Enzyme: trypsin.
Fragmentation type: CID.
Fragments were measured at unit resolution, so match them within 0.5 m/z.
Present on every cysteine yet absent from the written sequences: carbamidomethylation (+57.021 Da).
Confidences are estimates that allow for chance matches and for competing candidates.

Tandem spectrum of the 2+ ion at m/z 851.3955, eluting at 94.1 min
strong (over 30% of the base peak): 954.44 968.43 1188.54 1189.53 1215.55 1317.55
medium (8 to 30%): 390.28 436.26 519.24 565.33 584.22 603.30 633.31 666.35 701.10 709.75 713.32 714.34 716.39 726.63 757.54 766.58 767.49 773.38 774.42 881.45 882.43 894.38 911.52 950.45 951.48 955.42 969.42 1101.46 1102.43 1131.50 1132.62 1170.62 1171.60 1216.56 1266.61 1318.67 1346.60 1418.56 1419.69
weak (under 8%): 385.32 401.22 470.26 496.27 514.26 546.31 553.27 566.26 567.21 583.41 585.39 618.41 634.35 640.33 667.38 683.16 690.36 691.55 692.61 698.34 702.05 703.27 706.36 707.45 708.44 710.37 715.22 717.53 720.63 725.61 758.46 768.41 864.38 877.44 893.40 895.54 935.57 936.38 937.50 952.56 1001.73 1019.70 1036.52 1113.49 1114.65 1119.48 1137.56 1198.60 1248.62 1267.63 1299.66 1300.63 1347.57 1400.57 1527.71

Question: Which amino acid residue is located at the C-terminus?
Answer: Arginine (R).

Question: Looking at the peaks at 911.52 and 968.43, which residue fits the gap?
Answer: Taking the difference yields 56.91, in agreement with glycine (G), residue mass 57.02.

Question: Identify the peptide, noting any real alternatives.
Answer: GLGQMNFYGTNESGAR 90%

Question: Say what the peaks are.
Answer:
390.28 → y4
519.24 → y5
633.31 → y6
954.44 → y9
1101.46 → y10
1215.55 → y11
1346.60 → y12
766.58 → y14 2+
911.52 → b8
968.43 → b9
1527.71 → b15
716.39 → y7-H2O
773.38 → y8-H2O
936.38 → y9-H2O
1198.60 → y11-NH3
470.26 → b5-NH3
583.41 → b6-H2O
584.22 → b6-NH3
893.40 → b8-H2O
894.38 → b8-NH3
950.45 → b9-H2O
951.48 → b9-NH3
585.39 → b6-NH3 isotope
634.35 → y6 isotope
717.53 → y7-H2O isotope
895.54 → b8-NH3 isotope
952.56 → b9-NH3 isotope
955.42 → y9 isotope
969.42 → b9 isotope
1102.43 → y10 isotope
1216.56 → y11 isotope
1347.57 → y12 isotope

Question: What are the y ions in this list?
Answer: y4, y5, y6, y9, y10, y11, y12 and y14.

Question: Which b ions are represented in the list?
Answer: b8, b9 and b15.

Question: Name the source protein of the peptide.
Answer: Cell wall surface anchor family protein (Bd2439, Q6MKF5, Bdellovibrio bacteriovorus), residues 764 to 779.

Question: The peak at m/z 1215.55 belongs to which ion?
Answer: mz=1215.55; ion=y11; description=the last 11 residues (NFYGTNESGAR), charge 1+